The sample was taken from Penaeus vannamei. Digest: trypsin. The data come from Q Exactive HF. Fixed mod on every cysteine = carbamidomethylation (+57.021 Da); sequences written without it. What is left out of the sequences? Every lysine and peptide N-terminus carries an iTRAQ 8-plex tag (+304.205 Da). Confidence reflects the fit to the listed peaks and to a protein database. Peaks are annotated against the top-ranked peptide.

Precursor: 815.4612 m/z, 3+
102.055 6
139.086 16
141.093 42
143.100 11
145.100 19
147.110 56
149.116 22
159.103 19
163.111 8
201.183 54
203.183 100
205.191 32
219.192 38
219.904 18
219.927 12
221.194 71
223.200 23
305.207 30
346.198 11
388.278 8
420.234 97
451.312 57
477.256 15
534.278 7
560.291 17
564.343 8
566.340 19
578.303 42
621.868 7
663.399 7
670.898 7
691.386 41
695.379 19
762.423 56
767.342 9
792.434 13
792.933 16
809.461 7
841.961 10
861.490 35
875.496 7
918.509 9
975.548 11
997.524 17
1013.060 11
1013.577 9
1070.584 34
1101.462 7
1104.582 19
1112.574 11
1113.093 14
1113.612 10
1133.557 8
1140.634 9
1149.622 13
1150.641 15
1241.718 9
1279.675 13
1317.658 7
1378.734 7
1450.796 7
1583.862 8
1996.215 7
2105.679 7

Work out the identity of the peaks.
451.31 [y_1 +K]; 566.34 [y_2 +D]; 695.38 [y_3 +E]; 564.34 [y_4(2+) +K]; 1241.72 [y_5 +N]; 670.90 [y_6(2+) +V]; 1583.86 [y_9 +GGE]; 792.43 [y_9(2+)]; 841.96 [y_10(2+) +V]; 1013.06 [y_14(2+)]; 420.23 [b_1 +D]; 477.26 [b_2 +G]; 578.30 [b_3 +T]; 691.39 [b_4 +I]; 762.42 [b_5 +A]; 861.49 [b_6 +V]; 918.51 [b_7 +G]; 1104.58 [b_9 +GE]; 875.50 [b_12(2+) +VNK]; 997.52 [b_14(2+) +ED]; 560.29 [b_3-18]; 809.46 [p-18(3+)]; 102.06 [immonium E]; 305.21 [cleaved tag]; 792.93 [y_9(2+) M+1]

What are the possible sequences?
DGTIAVGGEVNKEDK - almost certain, 99%

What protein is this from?
Aldehyde dehydrogenase family 3 member B1 (C7M84_011378, A0A3R7Q7A4), residues 297 to 311.

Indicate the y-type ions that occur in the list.
y1, y2, y3, y4, y5, y6, y9, y10 and y14.

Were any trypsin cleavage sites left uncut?
After K12; 1 in total.